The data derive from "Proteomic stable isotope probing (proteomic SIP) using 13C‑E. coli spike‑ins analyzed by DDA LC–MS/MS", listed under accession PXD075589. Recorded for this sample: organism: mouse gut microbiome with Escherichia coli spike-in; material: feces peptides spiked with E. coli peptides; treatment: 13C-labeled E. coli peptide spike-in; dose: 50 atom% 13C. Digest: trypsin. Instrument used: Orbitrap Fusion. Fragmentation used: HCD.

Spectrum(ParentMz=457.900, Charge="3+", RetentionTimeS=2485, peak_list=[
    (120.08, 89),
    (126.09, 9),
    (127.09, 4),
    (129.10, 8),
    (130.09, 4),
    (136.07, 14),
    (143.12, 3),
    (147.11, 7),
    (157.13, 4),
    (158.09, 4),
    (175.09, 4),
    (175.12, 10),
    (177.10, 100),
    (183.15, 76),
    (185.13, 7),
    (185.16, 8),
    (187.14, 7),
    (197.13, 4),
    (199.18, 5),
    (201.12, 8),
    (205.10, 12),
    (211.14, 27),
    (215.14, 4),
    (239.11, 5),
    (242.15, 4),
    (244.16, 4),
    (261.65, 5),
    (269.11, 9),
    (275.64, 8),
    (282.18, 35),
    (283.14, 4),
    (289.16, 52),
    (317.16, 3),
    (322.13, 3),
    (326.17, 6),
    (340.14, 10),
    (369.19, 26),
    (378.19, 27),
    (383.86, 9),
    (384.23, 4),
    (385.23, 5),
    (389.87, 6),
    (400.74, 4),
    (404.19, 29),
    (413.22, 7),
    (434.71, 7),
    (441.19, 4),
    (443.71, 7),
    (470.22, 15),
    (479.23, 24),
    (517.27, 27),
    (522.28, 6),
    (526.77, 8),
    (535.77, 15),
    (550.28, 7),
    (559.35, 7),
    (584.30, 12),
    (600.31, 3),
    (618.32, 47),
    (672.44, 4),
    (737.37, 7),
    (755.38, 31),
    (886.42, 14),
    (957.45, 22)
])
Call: GFPIAMHTLDGGR, confident, 99%
Modifications: none | Molecular formula: C60H94N18O17S | Monoisotopic mass: 1370.6765 Da | Backbone bonds with an ion: 10 of 12 | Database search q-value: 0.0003 | Order taken from the database: G1-F2
Assigned peaks:
| m/z | ion |
|---|---|
| 120.08 | immonium F |
| 157.13 | internal IA-CO |
| 158.09 | y1-NH3 |
| 175.12 | y1 |
| 177.10 | a2 |
| 183.15 | internal PI-CO |
| 185.13 | internal IA |
| 187.14 | internal TL-CO |
| 197.13 | internal TL-H2O |
| 205.10 | b2 |
| 211.14 | internal PI |
| 215.14 | internal TL |
| 239.11 | internal HT |
| 269.11 | internal MH |
| 282.18 | internal PIA |
| 289.16 | y3 |
| 340.14 | internal AMH |
| 369.19 | y7-H2O++ |
| 378.19 | y7++ |
| 389.87 | y11+++ |
| 404.19 | y4 |
| 413.22 | internal PIAM |
| 434.71 | y8-H2O++ |
| 441.19 | internal AMHT |
| 443.71 | y8++ |
| 470.22 | y9-H2O++ |
| 479.23 | y9++ |
| 517.27 | y5 |
| 526.77 | y10-H2O++ |
| 535.77 | y10++ |
| 550.28 | internal PIAMH |
| 584.30 | y11++ |
| 600.31 | y6-H2O |
| 618.32 | y6 |
| 737.37 | y7-H2O |
| 755.38 | y7 |
| 886.42 | y8 |
| 957.45 | y9 |